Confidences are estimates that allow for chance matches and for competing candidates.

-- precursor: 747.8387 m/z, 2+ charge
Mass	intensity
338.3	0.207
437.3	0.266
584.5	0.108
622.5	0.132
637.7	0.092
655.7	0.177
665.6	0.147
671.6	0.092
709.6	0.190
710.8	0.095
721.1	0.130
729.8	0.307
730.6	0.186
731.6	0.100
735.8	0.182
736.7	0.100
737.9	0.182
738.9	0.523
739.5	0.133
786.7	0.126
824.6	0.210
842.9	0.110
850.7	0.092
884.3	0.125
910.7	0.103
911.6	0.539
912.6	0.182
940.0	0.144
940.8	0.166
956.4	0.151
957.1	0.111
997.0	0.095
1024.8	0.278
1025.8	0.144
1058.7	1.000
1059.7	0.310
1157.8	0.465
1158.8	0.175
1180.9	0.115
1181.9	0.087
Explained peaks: {"622.5": "y5", "709.6": "y6", "824.6": "y7", "911.6": "y8", "1058.7": "y9", "1157.8": "y10", "338.3": "b2", "437.3": "b3", "584.5": "b4", "671.6": "b5", "786.7": "b6", "738.9": "p-H2O++", "1059.7": "y9 iso1", "1158.8": "y10 iso1"}
Leading candidate: FW(+3.99)VFSDSGDQFR
How sure: 0.90
Alternative assignments: none close
Mods: oxidation to kynurenine on W2 | Chemical formula: C69H91N17O21 | Calculated monoisotopic mass: 1493.6575 Da | Mass error: +3.5 ppm | Share of listed intensity explained: 54% | Cleavages seen: 6 of 11 | Observed mass: 1493.663 Da | Order taken from the database: F1-W2, G8-R12

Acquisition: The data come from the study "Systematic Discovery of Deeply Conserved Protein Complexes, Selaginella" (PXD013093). In terms of species, the sample is from Selaginella moellendorffii. Sample conditions: run type: fraction series; material: green tissue; extract: native protein extract, size exclusion chromatography; fraction: SEC fraction 23. Proteolysis: trypsin. Analysis was carried out on Orbitrap Fusion Lumos. Fragment tolerance: 0.5 m/z.